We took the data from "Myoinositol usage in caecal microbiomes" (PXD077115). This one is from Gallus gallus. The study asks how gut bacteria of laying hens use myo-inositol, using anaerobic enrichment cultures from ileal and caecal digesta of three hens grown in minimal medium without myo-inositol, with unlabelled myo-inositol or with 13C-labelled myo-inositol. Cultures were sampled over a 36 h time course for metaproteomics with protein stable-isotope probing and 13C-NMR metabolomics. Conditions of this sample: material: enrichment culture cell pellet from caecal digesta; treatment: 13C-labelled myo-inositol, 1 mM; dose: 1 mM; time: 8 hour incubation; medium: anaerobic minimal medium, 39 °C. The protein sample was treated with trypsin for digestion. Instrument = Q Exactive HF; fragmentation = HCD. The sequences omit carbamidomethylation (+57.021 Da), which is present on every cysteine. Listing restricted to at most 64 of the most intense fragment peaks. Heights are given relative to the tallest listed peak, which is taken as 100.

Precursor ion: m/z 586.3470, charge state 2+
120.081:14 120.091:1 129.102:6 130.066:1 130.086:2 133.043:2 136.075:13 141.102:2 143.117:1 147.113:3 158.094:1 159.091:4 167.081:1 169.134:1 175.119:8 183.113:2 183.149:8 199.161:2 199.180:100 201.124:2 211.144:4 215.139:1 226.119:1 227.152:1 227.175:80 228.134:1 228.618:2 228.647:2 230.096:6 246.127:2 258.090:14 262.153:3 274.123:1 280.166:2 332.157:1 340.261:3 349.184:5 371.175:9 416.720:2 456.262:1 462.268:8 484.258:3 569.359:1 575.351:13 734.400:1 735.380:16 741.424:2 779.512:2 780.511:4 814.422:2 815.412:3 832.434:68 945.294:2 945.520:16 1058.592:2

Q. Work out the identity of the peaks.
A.
175.12 y1
262.15 y2
349.18 y3
462.27 y4
575.35 y5
735.38 y6
832.43 y7
416.72 y7++
945.52 y8
227.18 b2
340.26 b3
158.09 y1-NH3
332.16 y3-NH3
814.42 y7-H2O
815.41 y7-NH3
199.18 a2
183.11 int(IS-H2O)
183.15 int(LP-CO)
201.12 int(IS)
211.14 int(LP)
230.10 int(PC-CO)
246.13 int(CL-CO)
258.09 int(PC)
274.12 int(CL)
371.18 int(LPC)
484.26 int(ILPC)
133.04 Imm-C(cam)

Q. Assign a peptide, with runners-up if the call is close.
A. {"LILPCLISSR": "99%"}

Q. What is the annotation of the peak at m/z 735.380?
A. m/z 735.380 is due to y6, that is, the last 6 residues (CLISSR), charge 1+.